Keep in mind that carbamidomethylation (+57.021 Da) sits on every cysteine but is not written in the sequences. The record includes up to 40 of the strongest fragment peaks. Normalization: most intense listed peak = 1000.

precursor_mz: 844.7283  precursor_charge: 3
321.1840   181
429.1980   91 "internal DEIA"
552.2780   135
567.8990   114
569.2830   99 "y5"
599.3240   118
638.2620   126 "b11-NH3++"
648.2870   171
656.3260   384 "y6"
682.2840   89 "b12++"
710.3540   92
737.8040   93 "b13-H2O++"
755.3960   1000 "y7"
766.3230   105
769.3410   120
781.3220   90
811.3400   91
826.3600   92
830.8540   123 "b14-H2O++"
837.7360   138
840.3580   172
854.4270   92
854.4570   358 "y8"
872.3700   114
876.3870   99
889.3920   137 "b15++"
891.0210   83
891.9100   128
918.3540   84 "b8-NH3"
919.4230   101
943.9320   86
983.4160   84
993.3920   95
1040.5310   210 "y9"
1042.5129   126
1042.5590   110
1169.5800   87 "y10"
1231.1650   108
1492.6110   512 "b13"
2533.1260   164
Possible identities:
  YGNDDDRVDEIAEWVVSTFSSK [90%]
Molecular formula: C110H162N28O41
Theoretical neutral mass: 2531.1452 Da
Precursor error: +7.0 ppm
Explained intensity: 53%
Cleavages seen: 6 of 21
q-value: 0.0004
Observed mass: 2531.163 Da

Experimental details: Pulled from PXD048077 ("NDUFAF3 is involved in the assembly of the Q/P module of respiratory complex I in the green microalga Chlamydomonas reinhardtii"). Species sampled: Chlamydomonas reinhardtii. Sample details: material: purified mitochondria; extract: immunoprecipitation eluate. Peptides were generated by digestion with trypsin. Recorded on Q Exactive.